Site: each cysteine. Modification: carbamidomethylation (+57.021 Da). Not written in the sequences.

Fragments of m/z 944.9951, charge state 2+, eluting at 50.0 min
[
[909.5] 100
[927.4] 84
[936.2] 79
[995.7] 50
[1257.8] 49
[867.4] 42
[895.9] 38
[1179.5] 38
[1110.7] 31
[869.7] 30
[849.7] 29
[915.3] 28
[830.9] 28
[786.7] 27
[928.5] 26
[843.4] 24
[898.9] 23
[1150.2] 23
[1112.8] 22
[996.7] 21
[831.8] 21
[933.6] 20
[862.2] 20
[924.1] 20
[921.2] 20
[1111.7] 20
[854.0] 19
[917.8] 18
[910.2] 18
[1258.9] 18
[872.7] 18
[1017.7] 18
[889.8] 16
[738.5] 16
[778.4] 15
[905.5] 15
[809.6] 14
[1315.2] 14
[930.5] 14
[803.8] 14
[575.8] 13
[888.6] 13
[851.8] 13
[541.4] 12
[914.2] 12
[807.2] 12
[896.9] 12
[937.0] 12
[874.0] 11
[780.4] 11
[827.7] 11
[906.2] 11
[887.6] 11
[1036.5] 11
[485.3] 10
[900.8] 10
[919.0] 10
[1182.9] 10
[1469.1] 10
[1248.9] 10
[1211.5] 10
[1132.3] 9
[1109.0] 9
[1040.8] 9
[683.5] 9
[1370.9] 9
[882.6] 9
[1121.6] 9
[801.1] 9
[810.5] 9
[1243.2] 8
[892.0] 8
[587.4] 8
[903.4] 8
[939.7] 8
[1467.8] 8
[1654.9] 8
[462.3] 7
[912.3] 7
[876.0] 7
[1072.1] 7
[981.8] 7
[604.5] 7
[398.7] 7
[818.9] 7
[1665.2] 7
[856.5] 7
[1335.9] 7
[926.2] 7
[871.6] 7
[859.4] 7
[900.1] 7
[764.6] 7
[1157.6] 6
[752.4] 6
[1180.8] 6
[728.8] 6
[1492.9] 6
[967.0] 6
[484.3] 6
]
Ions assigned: 462.3 is y4+ | 604.5 is a6+ | 738.5 is y6+ | 786.7 is y13++ | 867.4 is y7+ | 871.6 is y15++ | 936.2 is prec-H2O++ | 995.7 is y8+ | 996.7 is y8+ isotope | 1110.7 is y9+ | 1111.7 is y9+ isotope | 1257.8 is y10+ | 1258.9 is y10+ isotope | 1370.9 is y11+ | 1467.8 is y12-NH3+
Leading candidate: FGISNLFDKEYLTSVR
Chance of being right: 0.99
Modifications: none; Elemental formula: C87H133N21O26; Intensity explained: 23%; Bonds covered: 9 of 15; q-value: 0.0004

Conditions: The digestion used trypsin. Measured on LTQ Orbitrap Elite (CID). Low-resolution MS/MS; allow 0.5 m/z on fragment masses.